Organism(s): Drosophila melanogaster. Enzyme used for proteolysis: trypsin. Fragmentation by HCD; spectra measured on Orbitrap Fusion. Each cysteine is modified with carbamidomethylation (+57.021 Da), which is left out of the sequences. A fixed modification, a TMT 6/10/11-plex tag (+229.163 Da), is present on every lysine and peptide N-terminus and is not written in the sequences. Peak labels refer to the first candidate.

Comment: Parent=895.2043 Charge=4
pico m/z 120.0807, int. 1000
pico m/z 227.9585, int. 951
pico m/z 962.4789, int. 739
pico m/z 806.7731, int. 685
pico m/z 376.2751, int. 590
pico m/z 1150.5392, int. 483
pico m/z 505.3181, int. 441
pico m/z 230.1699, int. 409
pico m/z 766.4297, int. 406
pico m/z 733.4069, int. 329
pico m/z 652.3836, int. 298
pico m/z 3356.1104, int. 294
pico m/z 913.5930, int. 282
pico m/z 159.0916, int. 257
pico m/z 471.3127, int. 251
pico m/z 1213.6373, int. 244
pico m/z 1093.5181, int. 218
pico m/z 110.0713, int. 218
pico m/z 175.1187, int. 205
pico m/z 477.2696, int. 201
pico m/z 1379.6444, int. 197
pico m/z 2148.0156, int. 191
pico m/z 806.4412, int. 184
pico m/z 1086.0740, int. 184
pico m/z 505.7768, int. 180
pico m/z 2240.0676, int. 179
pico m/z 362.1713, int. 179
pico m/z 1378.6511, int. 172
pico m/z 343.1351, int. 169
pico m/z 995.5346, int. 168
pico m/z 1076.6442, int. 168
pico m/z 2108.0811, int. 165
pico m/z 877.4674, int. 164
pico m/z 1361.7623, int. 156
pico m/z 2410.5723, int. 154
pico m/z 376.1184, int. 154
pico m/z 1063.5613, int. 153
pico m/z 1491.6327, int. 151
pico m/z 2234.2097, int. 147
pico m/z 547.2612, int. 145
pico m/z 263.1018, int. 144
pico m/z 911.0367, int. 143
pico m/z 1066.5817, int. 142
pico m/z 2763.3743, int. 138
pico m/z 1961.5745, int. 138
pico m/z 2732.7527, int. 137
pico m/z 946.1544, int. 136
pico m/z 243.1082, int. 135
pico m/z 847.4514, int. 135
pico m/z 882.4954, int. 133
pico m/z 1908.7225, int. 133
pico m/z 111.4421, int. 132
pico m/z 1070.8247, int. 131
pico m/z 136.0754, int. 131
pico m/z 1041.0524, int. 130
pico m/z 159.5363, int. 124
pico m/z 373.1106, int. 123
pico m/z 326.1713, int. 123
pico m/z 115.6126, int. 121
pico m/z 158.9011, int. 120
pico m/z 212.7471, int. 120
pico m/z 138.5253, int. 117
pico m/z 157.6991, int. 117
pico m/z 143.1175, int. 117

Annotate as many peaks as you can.
120.0807 (imm(F)); 159.0916 (imm(W)); 230.1699 (tag ion); 243.1082 (internal-QN); 263.1018 (internal-FD); 343.1351 (internal-NNGG); 362.1713 (internal-DFV); 376.2751 (y(1)); 471.3127 (b(2)); 505.3181 (y(2)); 652.3836 (y(3)); 733.4069 (b(4)); 766.4297 (y(4)); 847.4514 (b(5)); 877.4674 (y(5)-NH3); 962.4789 (b(6)); 995.5346 (y(6)); 1066.5817 (y(7)); 1093.5181 (b(7)); 1150.5392 (b(8)); 1213.6373 (y(8)); 1378.6511 (b(10)); 1379.6444 (b(10) 13C)

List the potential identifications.
  LQFDNDMGIDFVLNNGGWVFATQNFEK | 0.99

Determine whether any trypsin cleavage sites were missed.
No missed cleavages.

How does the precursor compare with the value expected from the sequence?
Referenced to the computed m/z of 895.2011, the error is +3.6 ppm.